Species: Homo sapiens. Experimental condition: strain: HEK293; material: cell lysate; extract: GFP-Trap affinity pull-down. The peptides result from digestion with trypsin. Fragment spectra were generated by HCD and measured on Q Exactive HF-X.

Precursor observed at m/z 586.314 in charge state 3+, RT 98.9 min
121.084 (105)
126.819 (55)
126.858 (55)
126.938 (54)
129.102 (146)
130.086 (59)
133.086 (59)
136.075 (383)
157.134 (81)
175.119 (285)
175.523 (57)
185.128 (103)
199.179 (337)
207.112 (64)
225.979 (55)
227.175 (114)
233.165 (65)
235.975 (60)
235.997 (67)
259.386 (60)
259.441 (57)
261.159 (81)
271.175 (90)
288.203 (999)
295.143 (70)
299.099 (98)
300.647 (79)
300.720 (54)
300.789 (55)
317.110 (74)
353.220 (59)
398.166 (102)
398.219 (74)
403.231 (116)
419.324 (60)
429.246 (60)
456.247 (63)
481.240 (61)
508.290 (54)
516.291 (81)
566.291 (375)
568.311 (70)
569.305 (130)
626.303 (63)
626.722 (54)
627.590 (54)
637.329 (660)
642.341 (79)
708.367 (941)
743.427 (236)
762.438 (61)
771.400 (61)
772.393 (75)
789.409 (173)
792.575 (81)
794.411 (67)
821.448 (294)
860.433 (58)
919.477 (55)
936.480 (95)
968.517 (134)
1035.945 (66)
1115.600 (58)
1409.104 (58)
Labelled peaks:
- y1 +R, 175.119
- y2 +L, 288.203
- y3 +D, 403.231
- y4 +Y, 566.291
- y5 +A, 637.329
- y6 +A, 708.367
- y7 +L, 821.448
- y8 +F, 968.517
- b2 +LI, 227.175
- b4 +ND, 456.247
- b6 +SV, 642.341
- b7 +F, 789.409
- b8 +F, 936.480
- y2-NH3, 271.175
- b7-H2O, 771.400
- b7-NH3, 772.393
- a2, 199.179
- internal LA-CO, 157.134
- internal LA, 185.128
- internal FL-CO, 233.165
- internal FL, 261.159
- internal FF, 295.143
- internal NDS-H2O, 299.099
- internal NDS, 317.110
- internal SVFF, 481.240
- Imm-Y, 136.075
Leading candidate: LINDSVFFLAAYDLR [99%]
PTMs: none
Chemical formula: C83H125N19O23
Calculated mass: 1755.9196 Da
Explained intensity: 68%
Bonds covered: 11 of 14
Species: Homo sapiens